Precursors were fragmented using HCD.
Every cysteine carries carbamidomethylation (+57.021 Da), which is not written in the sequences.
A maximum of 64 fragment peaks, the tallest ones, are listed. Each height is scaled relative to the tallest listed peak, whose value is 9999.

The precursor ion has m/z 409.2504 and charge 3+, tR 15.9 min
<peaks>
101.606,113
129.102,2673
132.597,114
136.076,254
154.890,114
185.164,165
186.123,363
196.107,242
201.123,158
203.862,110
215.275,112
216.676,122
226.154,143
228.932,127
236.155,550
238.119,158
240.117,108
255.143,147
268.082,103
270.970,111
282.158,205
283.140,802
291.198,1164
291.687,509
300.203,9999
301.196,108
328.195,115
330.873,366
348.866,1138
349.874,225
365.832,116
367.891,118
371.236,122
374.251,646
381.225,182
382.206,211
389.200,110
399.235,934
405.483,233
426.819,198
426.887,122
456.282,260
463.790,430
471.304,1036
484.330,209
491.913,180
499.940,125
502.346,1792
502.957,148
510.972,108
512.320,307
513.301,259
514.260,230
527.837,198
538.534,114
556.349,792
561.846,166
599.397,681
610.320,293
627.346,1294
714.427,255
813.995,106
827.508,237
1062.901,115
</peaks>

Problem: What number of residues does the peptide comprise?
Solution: Peptide length = 11 residues.

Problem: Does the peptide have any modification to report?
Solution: None.

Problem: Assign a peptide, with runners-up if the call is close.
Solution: NGKVIDPKRAK 99%

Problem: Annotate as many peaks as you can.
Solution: 374.25 [y3] | 502.35 [y4] | 599.40 [y5] | 300.20 [y5²⁺] | 714.43 [y6] | 827.51 [y7] | 463.79 [y8²⁺] | 527.84 [y9²⁺] | 556.35 [y10²⁺] | 371.24 [y10³⁺] | 399.24 [b4] | 512.32 [b5] | 627.35 [b6] | 129.10 [y1-H2O] | 201.12 [y2-NH3] | 291.69 [y5-NH3²⁺] | 282.16 [b3-H2O] | 283.14 [b3-NH3] | 381.23 [b4-H2O] | 382.21 [b4-NH3] | 610.32 [b6-NH3] | 186.12 [GK internal] | 226.15 [PK internal] | 456.28 [KVID internal]